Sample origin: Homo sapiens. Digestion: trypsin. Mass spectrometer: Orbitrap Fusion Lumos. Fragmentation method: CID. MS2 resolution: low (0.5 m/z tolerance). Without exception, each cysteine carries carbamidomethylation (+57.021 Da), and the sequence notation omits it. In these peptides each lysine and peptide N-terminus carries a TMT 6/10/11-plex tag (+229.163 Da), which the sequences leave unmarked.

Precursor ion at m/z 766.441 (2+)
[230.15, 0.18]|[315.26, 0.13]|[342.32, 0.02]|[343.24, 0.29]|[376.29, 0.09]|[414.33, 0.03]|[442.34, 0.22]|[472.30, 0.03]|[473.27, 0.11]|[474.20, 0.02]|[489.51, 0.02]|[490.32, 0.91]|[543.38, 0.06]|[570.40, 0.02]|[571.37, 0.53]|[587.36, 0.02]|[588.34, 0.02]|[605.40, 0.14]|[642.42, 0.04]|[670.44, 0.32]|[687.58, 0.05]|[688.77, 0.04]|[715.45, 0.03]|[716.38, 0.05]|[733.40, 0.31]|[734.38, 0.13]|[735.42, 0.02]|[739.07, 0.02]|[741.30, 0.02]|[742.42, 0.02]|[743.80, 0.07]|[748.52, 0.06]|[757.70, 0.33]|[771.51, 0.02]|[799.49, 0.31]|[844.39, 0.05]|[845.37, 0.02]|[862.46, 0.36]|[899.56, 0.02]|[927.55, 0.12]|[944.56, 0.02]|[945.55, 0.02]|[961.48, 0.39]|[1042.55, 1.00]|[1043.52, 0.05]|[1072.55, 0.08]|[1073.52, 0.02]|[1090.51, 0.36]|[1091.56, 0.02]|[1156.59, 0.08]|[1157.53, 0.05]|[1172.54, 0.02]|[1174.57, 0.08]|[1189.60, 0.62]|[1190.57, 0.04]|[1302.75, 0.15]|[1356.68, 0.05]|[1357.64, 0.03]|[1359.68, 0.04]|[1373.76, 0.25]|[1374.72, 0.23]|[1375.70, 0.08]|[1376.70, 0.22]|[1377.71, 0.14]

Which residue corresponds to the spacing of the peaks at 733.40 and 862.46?
Between the peaks lies a gap of 129.06, matching glutamate (E), for which the residue mass is 129.04.

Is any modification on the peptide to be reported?
Nope.

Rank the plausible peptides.
IVEVEQDNK
Conf.: almost certain, 99%
Other possibilities: none found

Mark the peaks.
376.29 (y1), 490.32 (y2), 605.40 (y3), 733.40 (y4), 862.46 (y5), 961.48 (y6), 1090.51 (y7), 1189.60 (y8), 343.24 (b1), 442.34 (b2), 571.37 (b3), 670.44 (b4), 799.49 (b5), 927.55 (b6), 1042.55 (b7), 1156.59 (b8), 473.27 (y2-NH3), 587.36 (y3-H2O), 715.45 (y4-H2O), 716.38 (y4-NH3), 844.39 (y5-H2O), 944.56 (y6-NH3), 1072.55 (y7-H2O), 1172.54 (y8-NH3), 315.26 (a1), 414.33 (a2), 543.38 (a3), 642.42 (a4), 771.51 (a5), 899.56 (a6), 757.70 (p-H2O^2), 474.20 (y2-NH3 M+1), 734.38 (y4 M+1), 1043.52 (b7 M+1), 1091.56 (y7 M+1), 1157.53 (b8 M+1), 1190.57 (y8 M+1)

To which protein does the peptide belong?
Rho GTPase-activating protein 45 (ARHGAP45, Q92619), residues 916 to 924.

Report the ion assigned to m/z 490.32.
The ion at m/z 490.32 is y2, corresponding to the last 2 residues (NK), charge 1+.

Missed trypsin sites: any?
The peptide contains none.

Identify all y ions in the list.
y1, y2, y3, y4, y5, y6, y7 and y8.